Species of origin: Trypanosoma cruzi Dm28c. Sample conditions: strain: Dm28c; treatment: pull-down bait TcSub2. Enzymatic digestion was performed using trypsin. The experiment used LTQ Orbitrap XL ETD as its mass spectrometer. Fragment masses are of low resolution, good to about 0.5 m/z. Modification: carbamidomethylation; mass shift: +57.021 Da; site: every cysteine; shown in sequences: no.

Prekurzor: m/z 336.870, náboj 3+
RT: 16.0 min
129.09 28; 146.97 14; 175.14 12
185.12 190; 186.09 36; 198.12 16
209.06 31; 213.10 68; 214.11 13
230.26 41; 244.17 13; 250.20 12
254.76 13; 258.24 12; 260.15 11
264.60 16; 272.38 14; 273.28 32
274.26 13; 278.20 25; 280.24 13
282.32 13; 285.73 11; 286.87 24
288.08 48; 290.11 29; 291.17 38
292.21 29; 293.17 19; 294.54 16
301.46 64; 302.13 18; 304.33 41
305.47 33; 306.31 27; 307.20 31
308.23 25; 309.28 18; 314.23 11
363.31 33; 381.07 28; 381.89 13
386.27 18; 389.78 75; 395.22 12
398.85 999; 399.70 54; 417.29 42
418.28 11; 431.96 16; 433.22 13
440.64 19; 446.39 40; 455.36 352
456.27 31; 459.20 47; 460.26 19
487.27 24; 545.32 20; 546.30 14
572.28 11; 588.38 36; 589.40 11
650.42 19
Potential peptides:
* VIAHAAGNKK (confidence 0.98)
Calculated mass: 1007.5876 Da
Share of listed intensity explained: 56%
Bond coverage: 5 of 9
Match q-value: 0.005
Protein: Importin N-terminal domain-containing protein (TCDM_07317, V5BAA2)
Organism: Trypanosoma cruzi
Ions assigned: 185.12: a2+, 213.10: b2+, 363.31: y7++, 398.85: y8++, 446.39: y4+, 455.36: y9++, 588.38: y6+, 589.40: y6+ M+1